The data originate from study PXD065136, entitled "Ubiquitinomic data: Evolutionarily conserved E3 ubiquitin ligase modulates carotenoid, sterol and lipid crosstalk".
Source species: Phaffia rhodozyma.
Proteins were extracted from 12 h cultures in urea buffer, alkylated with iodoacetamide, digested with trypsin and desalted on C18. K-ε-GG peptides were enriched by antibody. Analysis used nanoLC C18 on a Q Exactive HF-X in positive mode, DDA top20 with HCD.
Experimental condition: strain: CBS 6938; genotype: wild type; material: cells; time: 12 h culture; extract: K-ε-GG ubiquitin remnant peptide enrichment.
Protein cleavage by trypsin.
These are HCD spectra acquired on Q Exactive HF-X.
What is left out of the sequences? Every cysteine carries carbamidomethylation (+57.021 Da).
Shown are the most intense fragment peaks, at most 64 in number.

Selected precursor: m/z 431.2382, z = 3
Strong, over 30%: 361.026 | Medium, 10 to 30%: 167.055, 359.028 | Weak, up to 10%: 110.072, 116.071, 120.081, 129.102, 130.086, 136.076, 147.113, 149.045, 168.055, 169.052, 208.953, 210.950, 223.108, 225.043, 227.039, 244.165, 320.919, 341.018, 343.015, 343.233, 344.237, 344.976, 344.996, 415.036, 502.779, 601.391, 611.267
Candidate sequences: {"STVPNHAIVEPK": "probable"}
Chemical formula: C57H94N16O18
Theoretical neutral mass: 1290.6932 Da
Mass error: -0.3 ppm
Explained intensity: 7%
Backbone bonds with an ion: 3 of 11
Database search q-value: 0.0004
Protein match: DNA-directed RNA polymerase (A0A0F7SNT0)
Neutral mass: 1290.693 Da
Identified fragments: 110.072 -> imm(H), 129.102 -> y1-H2O, 130.086 -> y1-NH3, 147.113 -> y1, 244.165 -> y2, 502.779 -> y9 2+